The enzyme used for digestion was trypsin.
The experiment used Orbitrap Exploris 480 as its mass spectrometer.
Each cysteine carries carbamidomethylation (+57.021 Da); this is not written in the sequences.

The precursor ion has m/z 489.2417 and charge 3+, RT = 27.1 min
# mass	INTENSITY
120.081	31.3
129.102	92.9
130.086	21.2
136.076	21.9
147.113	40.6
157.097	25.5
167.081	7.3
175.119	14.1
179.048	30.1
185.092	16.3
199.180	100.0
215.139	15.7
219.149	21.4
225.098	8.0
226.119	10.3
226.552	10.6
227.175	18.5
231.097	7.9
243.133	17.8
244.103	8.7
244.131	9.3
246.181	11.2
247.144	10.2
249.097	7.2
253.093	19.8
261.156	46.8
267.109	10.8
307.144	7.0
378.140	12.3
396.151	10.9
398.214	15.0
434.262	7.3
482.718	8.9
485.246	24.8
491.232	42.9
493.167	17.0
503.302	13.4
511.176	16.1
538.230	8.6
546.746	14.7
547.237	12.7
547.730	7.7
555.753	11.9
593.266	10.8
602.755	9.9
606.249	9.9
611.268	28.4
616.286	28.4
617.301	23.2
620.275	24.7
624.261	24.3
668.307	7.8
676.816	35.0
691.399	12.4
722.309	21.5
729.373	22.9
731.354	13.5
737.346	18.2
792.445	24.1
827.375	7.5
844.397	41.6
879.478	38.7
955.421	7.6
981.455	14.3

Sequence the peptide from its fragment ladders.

The 3+ precursor ion, m/z 489.2417, has neutral mass 1464.703 Da.

From the C-terminus, the y series, with water plus one proton (19.018) as its origin:
y1 147.113: +128.095 = K
y2 261.156: +114.043 = N
y3 398.214: +137.058 = H
y4 485.246: +87.032 = S
y5 616.286: +131.040 = M
y6 729.373: +113.087 = L/I
y7 844.397: +115.024 = D
Gap from the last y ion to MH+: 621.31 = a gap, left open

The b series goes from the N-terminus, and its starting value is a proton (1.007):
b2 227.175: +226.168 = tentatively L/I + L/I
b? 737.346: +510.171 = a gap, left open

Joining the ladders at b 227.175 and y 844.397: 395.15 = a gap, left open

From these steps alone: {226.168}{395.15}DLMSHNK. L stands for leucine or isoleucine, which have the same mass.

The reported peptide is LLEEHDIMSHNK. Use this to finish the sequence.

Gap 226.168 -> LL (226.168)
Gap 395.15 -> EEH (395.144)
Peptide mass: 1464.703 Da (calculated).

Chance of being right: 99%
Fragment matches:
y1-H2O: 129.102
y1-NH3: 130.086
y1: 147.113
a2: 199.180
int LE-CO: 215.139
int SH: 225.098
b2: 227.175
int LE: 243.133
y2-NH3: 244.131
int EH-H2O: 249.097
int HD: 253.093
y2: 261.156
int EH: 267.109
int EEH-H2O: 378.140
int EEH: 396.151
y3: 398.214
y8-NH3++: 482.718
y4: 485.246
int EEHD: 511.176
y9-H2O++: 546.746
y9-NH3++: 547.237
y9++: 555.753
y10-H2O++: 611.268
y5: 616.286
y10++: 620.275
y11-NH3++: 668.307
y11++: 676.816
y6: 729.373
b6: 737.346
y7-NH3: 827.375
y7: 844.397